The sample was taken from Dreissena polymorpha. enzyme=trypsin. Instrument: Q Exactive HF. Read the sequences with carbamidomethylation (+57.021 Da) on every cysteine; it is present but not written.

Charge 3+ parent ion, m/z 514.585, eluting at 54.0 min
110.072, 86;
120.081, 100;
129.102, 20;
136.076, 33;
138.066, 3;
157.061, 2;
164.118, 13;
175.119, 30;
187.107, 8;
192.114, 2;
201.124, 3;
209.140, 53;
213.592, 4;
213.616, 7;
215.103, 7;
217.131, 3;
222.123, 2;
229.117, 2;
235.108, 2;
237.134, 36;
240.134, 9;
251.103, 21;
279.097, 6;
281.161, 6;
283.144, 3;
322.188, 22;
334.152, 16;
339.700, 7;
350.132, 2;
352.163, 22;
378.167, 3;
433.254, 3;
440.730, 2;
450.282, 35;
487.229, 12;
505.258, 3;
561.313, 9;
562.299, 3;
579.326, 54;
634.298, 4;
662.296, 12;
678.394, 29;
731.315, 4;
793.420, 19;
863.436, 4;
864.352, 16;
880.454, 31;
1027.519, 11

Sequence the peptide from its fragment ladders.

The uncharged mass of the precursor at m/z 514.585 (3+) is 1540.733 Da.

We read the y series from the C-terminus, starting from water plus a proton (19.018):
y1 175.119: +156.101 = R
y2 322.188: +147.069 = F
y3 450.282: +128.094 = K
y4 579.326: +129.044 = E
y5 678.394: +99.068 = V
y6 793.420: +115.026 = D
y7 880.454: +87.034 = S
y8 1027.519: +147.065 = F
From the last y ion to the intact peptide (MH+): 514.22 = residues not identified by this step

b ladder (N-terminus first), start = proton (1.007):
b2 237.134: +236.127 = a gap, perhaps H + V
b3 352.163: +115.029 = D
b5 662.296: +310.133 = a gap, perhaps F + Y
b7 864.352: +202.056 = a gap, perhaps D + S

Joining the ladders at b 352.163 and y 1027.519: 163.07 = Y

From these steps alone: [236.127 Da]DYFSDVEKFR.

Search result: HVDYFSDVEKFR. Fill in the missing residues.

- HV: calculated 236.127, observed 236.127
The whole peptide comes to 1540.731 Da, against 1540.733 measured.

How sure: 0.99
Peak annotations:
mz,ion
110.072,immonium H
120.081,immonium F
136.076,immonium Y
175.119,y1+
187.107,internal-VD-CO
201.124,internal-VE-CO
209.140,a2+
215.103,internal-VD
217.131,y3-NH3++
229.117,internal-VE
235.108,internal-FS
237.134,b2+
251.103,internal-DY-CO
279.097,internal-DY
281.161,y4-H2O++
322.188,y2+
334.152,b3-H2O+
339.700,y5++
350.132,internal-FSD
352.163,b3+
378.167,internal-VDY
433.254,y3-NH3+
440.730,y7++
450.282,y3+
505.258,y8-H2O++
561.313,y4-H2O+
562.299,y4-NH3+
579.326,y4+
634.298,a5+
662.296,b5+
678.394,y5+
731.315,b6-H2O+
793.420,y6+
864.352,b7+
880.454,y7+
1027.519,y8+